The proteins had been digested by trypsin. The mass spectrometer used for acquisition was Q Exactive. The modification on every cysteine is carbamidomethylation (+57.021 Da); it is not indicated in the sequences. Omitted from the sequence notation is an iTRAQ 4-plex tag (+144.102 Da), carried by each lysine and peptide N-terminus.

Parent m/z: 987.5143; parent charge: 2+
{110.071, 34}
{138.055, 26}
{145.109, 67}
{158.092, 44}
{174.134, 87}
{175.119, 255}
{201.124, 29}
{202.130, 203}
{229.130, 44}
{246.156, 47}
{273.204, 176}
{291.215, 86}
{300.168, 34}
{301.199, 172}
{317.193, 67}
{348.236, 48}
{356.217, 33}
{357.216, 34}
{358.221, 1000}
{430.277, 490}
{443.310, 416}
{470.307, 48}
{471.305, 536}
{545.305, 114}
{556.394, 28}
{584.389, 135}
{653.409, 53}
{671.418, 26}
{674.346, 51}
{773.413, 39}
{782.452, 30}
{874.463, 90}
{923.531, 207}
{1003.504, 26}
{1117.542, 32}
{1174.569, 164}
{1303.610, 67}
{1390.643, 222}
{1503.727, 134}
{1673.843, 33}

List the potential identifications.
GVGIISEGNETVEDIAAR (prob. 0.99)

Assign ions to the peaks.
358.221 b(3); 471.305 b(4); 430.277 y(4); 443.310 a(4); 175.119 y(1); 1390.643 y(13); 202.130 b(1); 273.204 a(2); 301.199 b(2); 1174.569 y(11); 584.389 b(5); 1503.727 y(14); 545.305 y(5); 874.463 y(8); 174.134 a(1); 145.109 tag ion; 317.193 y(3); 1303.610 y(12); 653.409 b(6)-H2O; 674.346 y(6); 246.156 y(2); 229.130 y(2)-NH3; 158.092 y(1)-NH3; 773.413 y(7); 300.168 y(3)-NH3; 1673.843 y(16); 1117.542 y(10); 782.452 b(7)-H2O; 201.124 internal IS; 556.394 a(5); 671.418 b(6); 1003.504 y(9)

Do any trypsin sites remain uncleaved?
No.